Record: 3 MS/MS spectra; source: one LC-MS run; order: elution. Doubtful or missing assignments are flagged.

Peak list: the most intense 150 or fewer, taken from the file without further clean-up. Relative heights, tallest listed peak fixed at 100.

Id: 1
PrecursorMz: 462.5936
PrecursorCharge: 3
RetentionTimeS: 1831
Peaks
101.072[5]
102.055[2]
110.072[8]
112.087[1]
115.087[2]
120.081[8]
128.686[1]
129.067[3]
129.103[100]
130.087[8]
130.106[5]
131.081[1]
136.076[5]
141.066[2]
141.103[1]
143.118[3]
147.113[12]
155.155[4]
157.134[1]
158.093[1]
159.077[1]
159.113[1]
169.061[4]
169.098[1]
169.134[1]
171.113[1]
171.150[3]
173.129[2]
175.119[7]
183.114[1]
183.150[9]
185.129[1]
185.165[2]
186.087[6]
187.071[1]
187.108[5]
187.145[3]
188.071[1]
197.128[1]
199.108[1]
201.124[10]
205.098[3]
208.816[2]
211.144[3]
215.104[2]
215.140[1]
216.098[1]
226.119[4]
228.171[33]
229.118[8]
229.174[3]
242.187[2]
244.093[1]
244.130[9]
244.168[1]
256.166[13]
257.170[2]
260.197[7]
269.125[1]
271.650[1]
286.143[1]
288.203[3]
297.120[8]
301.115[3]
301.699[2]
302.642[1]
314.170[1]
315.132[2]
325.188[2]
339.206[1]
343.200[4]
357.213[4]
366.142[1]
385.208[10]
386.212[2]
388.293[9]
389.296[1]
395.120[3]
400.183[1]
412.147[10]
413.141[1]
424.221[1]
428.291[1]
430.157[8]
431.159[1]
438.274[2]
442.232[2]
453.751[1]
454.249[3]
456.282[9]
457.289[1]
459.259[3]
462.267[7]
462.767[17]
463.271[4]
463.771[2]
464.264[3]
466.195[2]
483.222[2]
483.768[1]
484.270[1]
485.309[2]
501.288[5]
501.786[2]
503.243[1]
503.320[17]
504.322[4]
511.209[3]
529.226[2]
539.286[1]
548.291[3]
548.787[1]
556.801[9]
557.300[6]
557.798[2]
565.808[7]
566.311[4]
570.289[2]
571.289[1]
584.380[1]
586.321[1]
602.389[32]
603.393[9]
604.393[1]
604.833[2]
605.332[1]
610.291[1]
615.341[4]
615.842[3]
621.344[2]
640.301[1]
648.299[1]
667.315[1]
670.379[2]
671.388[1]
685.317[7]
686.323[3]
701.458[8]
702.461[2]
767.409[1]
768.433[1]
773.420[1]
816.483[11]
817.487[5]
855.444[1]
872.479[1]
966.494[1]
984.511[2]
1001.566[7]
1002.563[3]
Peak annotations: 101.07 (imm. Q); 102.06 (imm. E); 129.10 (a1); 130.09 (y1-NH3); 130.11 (a1 iso1); 147.11 (y1); 158.09 (internal-GQ-CO); 159.08 (internal-EG-CO); 169.06 (internal-EG-H2O); 186.09 (internal-GQ); 187.07 (internal-EG); 187.11 (internal-DV-CO); 201.12 (internal-VE-CO); 215.10 (internal-DV); 216.10 (internal-QD-CO); 228.17 (a2); 229.12 (internal-VE); 229.17 (a2 iso1); 242.19 (y2-H2O); 244.09 (internal-QD); 244.13 (internal-DK); 256.17 (b2); 257.17 (b2 iso1); 260.20 (y2); 286.14 (internal-VEG); 297.12 (internal-EGQ-H2O); 301.12 (internal-GQD); 301.70 (y5++); 314.17 (internal-DVV); 315.13 (internal-EGQ); 343.20 (internal-VDK); 357.21 (a3); 385.21 (b3); 386.21 (b3 iso1); 388.29 (y3); 389.30 (y3 iso1); 400.18 (internal-GQDV); 424.22 (b4-H2O); 430.16 (internal-EGQD); 431.16 (internal-EGQD iso1); 442.23 (b4); 456.28 (internal-VDKI); 457.29 (internal-VDKI iso1); 464.26 (y8-NH3++); 485.31 (y4-H2O); 501.29 (y9++); 501.79 (y9++ iso1); 503.32 (y4); 504.32 (y4 iso1); 556.80 (y10-H2O++); 557.30 (y10-H2O++ iso1); 557.80 (y10-H2O++ iso2); 565.81 (y10++); 566.31 (y10++ iso1); 570.29 (b5); 571.29 (b5 iso1); 584.38 (y5-H2O); 602.39 (y5); 603.39 (y5 iso1); 604.39 (y5 iso2); 615.34 (y11++); 615.84 (y11++ iso1); 685.32 (b6); 686.32 (b6 iso1); 701.46 (y6); 702.46 (y6 iso1); 816.48 (y7); 817.49 (y7 iso1); 1001.57 (y9); 1002.56 (y9 iso1)
Top candidate: [+57.0215]-VVEGQDVVDKIK [90%]
Mass error: +2.0 ppm
Residues the ladder does not order: none

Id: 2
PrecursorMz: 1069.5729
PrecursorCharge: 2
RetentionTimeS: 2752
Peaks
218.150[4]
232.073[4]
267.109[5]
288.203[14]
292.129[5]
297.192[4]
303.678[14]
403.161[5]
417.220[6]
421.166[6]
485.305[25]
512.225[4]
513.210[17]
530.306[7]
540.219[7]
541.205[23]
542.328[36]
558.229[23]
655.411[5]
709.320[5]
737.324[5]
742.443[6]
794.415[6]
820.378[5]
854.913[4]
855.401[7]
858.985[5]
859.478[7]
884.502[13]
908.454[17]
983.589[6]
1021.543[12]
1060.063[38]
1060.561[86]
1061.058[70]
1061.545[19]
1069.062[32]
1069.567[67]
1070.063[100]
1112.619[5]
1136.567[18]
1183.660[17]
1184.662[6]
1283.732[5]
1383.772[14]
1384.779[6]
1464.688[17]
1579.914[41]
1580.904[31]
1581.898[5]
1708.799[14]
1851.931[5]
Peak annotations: 218.15 (y2); 267.11 (internal-EH); 292.13 (b2); 403.16 (b3-H2O); 421.17 (b3); 485.31 (y5); 540.22 (b4-H2O); 541.21 (b4-NH3); 542.33 (y6); 558.23 (b4); 655.41 (y7); 737.32 (b6-NH3); 742.44 (y8); 855.40 (b7); 858.99 (y18++); 884.50 (y10); 983.59 (y11); 1060.06 (prec-H2O++); 1060.56 (prec-NH3++); 1061.06 (prec-NH3++ iso1); 1069.06 (prec++); 1069.57 (prec++ iso1); 1070.06 (prec++ iso2); 1112.62 (y12); 1183.66 (y13); 1184.66 (y13 iso1); 1383.77 (y15); 1384.78 (y15 iso1); 1464.69 (b14-H2O); 1579.91 (y17); 1580.90 (y17 iso1); 1581.90 (y17 iso2)
Top candidate: QYEHPVTVAEVAASIGPGLAK via the M+1 peak [99%]
Residues the ladder does not order: Q1-Y2, P5-V6, P17-L19, A20-K21

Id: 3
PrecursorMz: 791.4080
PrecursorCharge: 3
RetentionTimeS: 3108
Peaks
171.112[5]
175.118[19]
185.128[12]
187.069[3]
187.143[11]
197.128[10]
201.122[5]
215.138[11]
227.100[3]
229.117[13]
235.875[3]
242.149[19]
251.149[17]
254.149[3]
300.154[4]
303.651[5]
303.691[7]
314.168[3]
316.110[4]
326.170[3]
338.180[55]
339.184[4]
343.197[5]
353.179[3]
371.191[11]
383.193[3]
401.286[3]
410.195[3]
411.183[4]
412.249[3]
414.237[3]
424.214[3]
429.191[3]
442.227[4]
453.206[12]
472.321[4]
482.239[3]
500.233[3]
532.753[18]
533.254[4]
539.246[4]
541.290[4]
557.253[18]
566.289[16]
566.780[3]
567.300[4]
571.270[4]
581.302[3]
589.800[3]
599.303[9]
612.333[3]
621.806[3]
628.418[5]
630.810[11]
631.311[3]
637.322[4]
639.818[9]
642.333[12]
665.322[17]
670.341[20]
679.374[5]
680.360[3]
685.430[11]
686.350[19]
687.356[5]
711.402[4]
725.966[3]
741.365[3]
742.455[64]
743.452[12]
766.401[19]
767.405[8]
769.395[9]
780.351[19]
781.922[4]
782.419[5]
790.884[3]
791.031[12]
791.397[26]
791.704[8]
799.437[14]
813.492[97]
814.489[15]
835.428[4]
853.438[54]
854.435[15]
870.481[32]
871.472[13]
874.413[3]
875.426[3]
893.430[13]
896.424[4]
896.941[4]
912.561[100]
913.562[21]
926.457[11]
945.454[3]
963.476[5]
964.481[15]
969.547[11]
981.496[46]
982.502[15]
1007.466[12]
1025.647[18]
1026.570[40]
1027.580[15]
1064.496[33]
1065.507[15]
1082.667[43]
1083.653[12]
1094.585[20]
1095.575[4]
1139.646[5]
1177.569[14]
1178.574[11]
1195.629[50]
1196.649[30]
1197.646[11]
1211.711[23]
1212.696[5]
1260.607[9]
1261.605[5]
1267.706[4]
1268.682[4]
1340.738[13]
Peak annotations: 175.12 (y1); 251.15 (b2); 316.11 (internal-ED[+14.0157]G); 338.18 (y2); 339.18 (y2 iso1); 343.20 (internal-TLQ); 442.23 (internal-VDLN); 453.21 (y3); 482.24 (y8-H2O++); 532.75 (b10++); 533.25 (b10++ iso1); 566.29 (y4); 589.80 (y10-NH3++); 630.81 (b12-H2O++); 631.31 (b12-H2O++ iso1); 639.82 (b12++); 665.32 (b6); 679.37 (y5); 766.40 (y6); 767.41 (y6 iso1); 780.35 (b7); 835.43 (y7-H2O); 853.44 (y7); 854.44 (y7 iso1); 893.43 (b8); 963.48 (y8-H2O); 964.48 (y8-NH3); 981.50 (y8); 982.50 (y8 iso1); 1007.47 (b9); 1064.50 (b10); 1065.51 (b10 iso1); 1094.59 (y9); 1177.57 (b11); 1178.57 (b11 iso1); 1195.63 (y10); 1260.61 (b12-H2O); 1261.61 (b12-H2O iso1)
Top candidate: LHED[+14.0157]GVDLNGITLQSSILDYR [55%]; LHE[+14.0157]DGVDLNGITLQSSILDYR [35%]
The fragments leave the site open.

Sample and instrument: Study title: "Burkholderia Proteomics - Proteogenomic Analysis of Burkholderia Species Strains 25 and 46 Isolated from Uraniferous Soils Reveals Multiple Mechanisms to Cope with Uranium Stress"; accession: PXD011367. The biological material was derived from Burkholderia sp. H5.7(2011). Conditions of this sample: strain: SRS-46; genome: SAMN08567954; material: cells; treatment: uranyl nitrate; dose: 1000 µM uranium; time: 1 day; medium: 4 M medium with 0.04% yeast extract. enzyme=trypsin. Run on Q Exactive.